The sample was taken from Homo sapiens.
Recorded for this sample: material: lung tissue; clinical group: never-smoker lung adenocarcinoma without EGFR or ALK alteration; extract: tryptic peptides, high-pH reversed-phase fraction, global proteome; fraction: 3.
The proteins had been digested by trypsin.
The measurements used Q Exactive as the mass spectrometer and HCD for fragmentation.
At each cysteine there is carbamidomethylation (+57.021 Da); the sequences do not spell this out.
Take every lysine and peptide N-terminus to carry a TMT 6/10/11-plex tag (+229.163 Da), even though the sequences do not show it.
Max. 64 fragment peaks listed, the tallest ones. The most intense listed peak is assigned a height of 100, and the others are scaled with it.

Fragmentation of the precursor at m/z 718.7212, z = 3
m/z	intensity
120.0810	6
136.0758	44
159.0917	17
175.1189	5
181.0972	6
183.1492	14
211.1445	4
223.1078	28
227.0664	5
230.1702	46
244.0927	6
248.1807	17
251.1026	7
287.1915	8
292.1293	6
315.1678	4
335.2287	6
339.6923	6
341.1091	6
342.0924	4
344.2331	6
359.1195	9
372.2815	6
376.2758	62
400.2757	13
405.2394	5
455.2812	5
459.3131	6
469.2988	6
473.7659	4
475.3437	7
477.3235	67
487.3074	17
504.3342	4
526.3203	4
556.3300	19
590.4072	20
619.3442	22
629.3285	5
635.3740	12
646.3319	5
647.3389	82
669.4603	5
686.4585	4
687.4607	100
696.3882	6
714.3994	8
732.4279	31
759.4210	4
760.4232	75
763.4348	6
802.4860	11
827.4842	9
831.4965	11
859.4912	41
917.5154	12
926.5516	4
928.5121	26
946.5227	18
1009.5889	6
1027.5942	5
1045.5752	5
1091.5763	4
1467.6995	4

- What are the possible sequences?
  GLSCLVSYQDDPLTK (prob. 0.99)

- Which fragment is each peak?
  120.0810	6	none
136.0758	44	Imm-Y
159.0917	17	none
175.1189	5	none
181.0972	6	none
183.1492	14	int PL-CO
211.1445	4	int PL
223.1078	28	int SY-CO
227.0664	5	none
230.1702	46	cleaved tag
244.0927	6	int QD
248.1807	17	none
251.1026	7	int SY
287.1915	8	b1
292.1293	6	int YQ
315.1678	4	none
335.2287	6	y4-H2O++
339.6923	6	none
341.1091	6	none
342.0924	4	none
344.2331	6	y4++
359.1195	9	int QDD
372.2815	6	a2
376.2758	62	y1
400.2757	13	b2
405.2394	5	none
455.2812	5	none
459.3131	6	a3
469.2988	6	b3-H2O
473.7659	4	none
475.3437	7	none
477.3235	67	y2
487.3074	17	b3
504.3342	4	none
526.3203	4	none
556.3300	19	none
590.4072	20	y3
619.3442	22	a4
629.3285	5	b4-H2O
635.3740	12	none
646.3319	5	none
647.3389	82	b4
669.4603	5	none
686.4585	4	none
687.4607	100	y4
696.3882	6	none
714.3994	8	none
732.4279	31	a5
759.4210	4	none
760.4232	75	b5
763.4348	6	none
802.4860	11	y5
827.4842	9	none
831.4965	11	a6
859.4912	41	b6
917.5154	12	y6
926.5516	4	none
928.5121	26	b7-H2O
946.5227	18	b7
1009.5889	6	none
1027.5942	5	none
1045.5752	5	y7
1091.5763	4	b8-H2O
1467.6995	4	b11

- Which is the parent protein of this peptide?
  Signal transducer and activator of transcription 2 (STAT2, P52630), residues 281 to 295.